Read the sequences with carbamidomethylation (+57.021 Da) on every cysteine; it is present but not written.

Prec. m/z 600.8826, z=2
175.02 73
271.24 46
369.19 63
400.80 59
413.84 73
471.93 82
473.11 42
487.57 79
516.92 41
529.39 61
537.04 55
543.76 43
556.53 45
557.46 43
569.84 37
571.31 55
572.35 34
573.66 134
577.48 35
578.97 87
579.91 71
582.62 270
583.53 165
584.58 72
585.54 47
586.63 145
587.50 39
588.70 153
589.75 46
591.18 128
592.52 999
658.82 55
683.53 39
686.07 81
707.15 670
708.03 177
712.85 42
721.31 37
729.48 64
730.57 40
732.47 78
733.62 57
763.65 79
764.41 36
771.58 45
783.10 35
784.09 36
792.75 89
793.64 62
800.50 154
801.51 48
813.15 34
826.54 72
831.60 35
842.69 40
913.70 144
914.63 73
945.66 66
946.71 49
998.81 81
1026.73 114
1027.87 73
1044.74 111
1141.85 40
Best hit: RVNVLFALLR
Posterior probability: 0.99
Formula: C56H97N17O12
Precursor mass error: +0.3 ppm
Share of listed intensity explained: 23%
Backbone bonds with an ion: 9 of 9
What each peak is: 582.62 = b5+, 800.50 = b7+, 913.70 = b8+, 1026.73 = b9+, 1044.74 = y9+, 732.47 = y6+, 914.63 = b8+ isotope, 1027.87 = b9+ isotope, 175.02 = y1+, 945.66 = y8+, 729.48 = b6+, 946.71 = y8+ isotope, 801.51 = b7+ isotope, 271.24 = y2-NH3+, 831.60 = y7+

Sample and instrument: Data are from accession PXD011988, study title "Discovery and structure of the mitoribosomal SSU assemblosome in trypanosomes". Organism(s): Trypanosoma brucei brucei TREU927. The sample: strain: TREU927; material: affinity-purified mitoribosomal small subunit assembly intermediate. The peptides come from proteins digested with trypsin. Instrument | LTQ Orbitrap Elite. Fragment tolerance: 0.5 m/z.